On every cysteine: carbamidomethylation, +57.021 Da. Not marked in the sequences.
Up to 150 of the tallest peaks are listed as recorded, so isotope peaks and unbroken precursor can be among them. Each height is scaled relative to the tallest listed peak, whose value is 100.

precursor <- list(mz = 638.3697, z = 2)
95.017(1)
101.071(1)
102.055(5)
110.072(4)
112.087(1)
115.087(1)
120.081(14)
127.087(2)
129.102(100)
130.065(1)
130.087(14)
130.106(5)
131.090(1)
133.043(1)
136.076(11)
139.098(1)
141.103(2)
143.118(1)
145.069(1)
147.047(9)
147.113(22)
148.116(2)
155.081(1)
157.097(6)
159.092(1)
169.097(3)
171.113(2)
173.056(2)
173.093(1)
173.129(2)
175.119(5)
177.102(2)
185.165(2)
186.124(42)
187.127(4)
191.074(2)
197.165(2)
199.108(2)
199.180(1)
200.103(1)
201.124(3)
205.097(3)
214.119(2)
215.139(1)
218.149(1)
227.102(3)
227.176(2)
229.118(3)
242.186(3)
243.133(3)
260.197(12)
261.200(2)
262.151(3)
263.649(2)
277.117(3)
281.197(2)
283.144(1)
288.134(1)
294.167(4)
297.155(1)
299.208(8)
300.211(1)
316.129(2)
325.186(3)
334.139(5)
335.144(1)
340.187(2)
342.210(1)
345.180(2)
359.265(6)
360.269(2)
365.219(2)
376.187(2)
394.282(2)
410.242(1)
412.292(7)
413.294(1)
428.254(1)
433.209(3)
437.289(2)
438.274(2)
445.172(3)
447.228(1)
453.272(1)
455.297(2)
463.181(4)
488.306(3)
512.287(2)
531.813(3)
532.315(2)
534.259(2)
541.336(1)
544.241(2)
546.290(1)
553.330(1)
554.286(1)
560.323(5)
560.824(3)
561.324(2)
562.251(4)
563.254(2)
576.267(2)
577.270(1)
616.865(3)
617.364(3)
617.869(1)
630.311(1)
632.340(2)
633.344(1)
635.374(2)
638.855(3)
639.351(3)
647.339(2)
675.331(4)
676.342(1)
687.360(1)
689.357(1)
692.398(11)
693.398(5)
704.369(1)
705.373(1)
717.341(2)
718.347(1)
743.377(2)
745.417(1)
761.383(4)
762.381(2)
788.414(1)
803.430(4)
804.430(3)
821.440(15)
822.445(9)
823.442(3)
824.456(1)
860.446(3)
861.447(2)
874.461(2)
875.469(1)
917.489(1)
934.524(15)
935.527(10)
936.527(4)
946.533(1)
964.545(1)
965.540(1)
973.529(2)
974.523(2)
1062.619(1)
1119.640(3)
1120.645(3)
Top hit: [Carbamyl]-IGKIEGFEVLK [almost certain]
PTMs: carbamylation on the N-terminus | Molecular formula: C59H98N14O17 | From protein: Protein phosphatase 1 regulatory subunit 7 (PPP1R7, Q15435) | Residues: 88-98 | Taxon: Homo sapiens | Residues whose order the peaks leave open: none
Assigned peaks:
y1 +K	147.11
y2 +L	260.20
y3 +V	359.27
y4 +E	488.31
y5 +F	635.37
y6 +G	692.40
y7 +E	821.44
y8 +I	934.52
y9 +K	1062.62
y9^2	531.81
y10 +G	1119.64
y10^2	560.32
b1 +[Carbamyl]-I	157.10
b2 +G	214.12
b3 +K	342.21
b4 +I	455.30
y1-17	130.09
y2-18	242.19
y5-18	617.36
y7-18	803.43
b3-17	325.19
b4-18	437.29
b4-17	438.27
a1	129.10
a2	186.12
int GF-28	177.10
int EV-28	201.12
int GF	205.10
int IE-28	215.14
int EV	229.12
int IE	243.13
int FE	277.12
int GKI	299.21
int EGF-18	316.13
int EGF	334.14
int FEV	376.19
int GFEV	433.21
int EGFE	463.18
Imm-E	102.06
Imm-F	120.08
a1 isotope	130.11
y1-17 isotope	131.09
y1 isotope	148.12
a2 isotope	187.13
y2 isotope	261.20
int GKI isotope	300.21
int EGF isotope	335.14
y3 isotope	360.27
y9^2 isotope	532.32
y10^2 isotope	560.82
y10^2 2nd isotope	561.32
y6 isotope	693.40
y7-18 isotope	804.43
y7 isotope	822.45
y7 2nd isotope	823.44
y8 isotope	935.53
y8 2nd isotope	936.53
y10 isotope	1120.65

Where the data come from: The sample was taken from Homo sapiens. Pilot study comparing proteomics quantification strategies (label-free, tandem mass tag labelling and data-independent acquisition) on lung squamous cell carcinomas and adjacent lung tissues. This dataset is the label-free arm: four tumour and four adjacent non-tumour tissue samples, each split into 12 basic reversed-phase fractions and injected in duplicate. Experimental condition: material: lung tissue; clinical group: lung squamous cell carcinoma tumor; method: label-free LC-MS/MS, Q Exactive, basic reversed-phase fractionation; fraction: bRPLC fraction 01. The protein sample was treated with trypsin for digestion. For these spectra the fragmentation method was HCD.